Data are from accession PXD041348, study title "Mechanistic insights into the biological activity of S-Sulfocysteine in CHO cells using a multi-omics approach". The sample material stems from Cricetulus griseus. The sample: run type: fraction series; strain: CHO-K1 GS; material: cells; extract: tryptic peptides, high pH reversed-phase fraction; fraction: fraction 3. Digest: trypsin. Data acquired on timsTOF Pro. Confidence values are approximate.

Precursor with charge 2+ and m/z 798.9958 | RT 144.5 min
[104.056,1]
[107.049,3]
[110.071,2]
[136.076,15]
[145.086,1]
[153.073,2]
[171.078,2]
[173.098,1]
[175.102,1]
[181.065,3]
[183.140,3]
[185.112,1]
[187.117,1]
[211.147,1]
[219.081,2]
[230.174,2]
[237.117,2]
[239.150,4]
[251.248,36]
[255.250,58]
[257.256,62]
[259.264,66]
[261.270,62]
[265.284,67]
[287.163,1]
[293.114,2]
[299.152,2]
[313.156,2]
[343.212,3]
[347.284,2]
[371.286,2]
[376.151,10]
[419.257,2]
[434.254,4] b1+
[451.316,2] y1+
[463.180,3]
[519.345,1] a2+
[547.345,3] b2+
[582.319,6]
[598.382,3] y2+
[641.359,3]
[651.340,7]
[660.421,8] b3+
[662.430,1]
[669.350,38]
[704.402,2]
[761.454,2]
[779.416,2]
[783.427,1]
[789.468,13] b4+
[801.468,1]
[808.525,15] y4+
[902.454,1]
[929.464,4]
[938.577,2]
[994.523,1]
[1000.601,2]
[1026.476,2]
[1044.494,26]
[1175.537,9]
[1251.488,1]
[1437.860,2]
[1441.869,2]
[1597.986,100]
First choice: [+304.2071]-ELLEPLFK[+304.2071], 0.90
Theoretical neutral mass: 1595.9784 Da
Explained intensity: 7%
Observed mass: 1595.977 Da
Residues whose order the peaks leave open: P5-L6